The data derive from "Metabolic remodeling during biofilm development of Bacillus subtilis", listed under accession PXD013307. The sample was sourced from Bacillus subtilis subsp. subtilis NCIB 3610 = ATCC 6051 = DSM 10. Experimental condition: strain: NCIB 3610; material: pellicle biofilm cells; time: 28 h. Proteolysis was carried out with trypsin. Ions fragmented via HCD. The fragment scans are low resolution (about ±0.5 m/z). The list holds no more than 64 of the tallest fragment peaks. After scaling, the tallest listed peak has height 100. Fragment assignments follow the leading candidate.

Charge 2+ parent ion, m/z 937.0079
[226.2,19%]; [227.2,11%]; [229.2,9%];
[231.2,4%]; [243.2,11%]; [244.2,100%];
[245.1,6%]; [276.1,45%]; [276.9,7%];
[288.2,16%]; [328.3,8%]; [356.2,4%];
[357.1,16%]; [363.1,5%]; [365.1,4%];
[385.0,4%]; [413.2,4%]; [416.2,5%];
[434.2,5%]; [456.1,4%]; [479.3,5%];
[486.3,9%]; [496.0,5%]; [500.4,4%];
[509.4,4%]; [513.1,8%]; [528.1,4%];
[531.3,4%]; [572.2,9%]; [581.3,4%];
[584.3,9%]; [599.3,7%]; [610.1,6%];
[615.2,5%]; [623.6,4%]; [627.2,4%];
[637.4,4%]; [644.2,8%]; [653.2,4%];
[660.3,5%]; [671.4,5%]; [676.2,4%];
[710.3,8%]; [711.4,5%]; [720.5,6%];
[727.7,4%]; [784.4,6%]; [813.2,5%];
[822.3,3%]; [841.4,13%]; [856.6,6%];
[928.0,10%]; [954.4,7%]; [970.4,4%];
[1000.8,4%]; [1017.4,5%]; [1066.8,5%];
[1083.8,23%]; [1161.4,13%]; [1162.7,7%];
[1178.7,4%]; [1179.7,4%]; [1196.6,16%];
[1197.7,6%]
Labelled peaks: y(2) (244.2), y(2)-H2O (226.2), b(3)-H2O (288.2), y(3) (357.1), y(12)-NH3 (1196.6), b(12) (1161.4), parent-H2O++ (928.0), y(4) (486.3), b(5)-H2O (513.1), y(5) (599.3), y(12)-NH3 M+1 (1197.7), y(8) (856.6), y(14)++ (720.5), b(10) (1017.4), b(4)-H2O (416.2), b(4) (434.2), b(6) (660.3), b(5) (531.3)
Sequence: ASFKPETGQASGILEIPK - confident
Chemical formula: C84H137N21O27; Theoretical neutral mass: 1871.9993 Da; Mass error: +1.1 ppm; Source protein: Sortase D (srtD, P54603); Residues: 62-79; Observed mass: 1872.001 Da; Residues the ladder does not order: A1-K4, T7-A10, S11-G12, P17-K18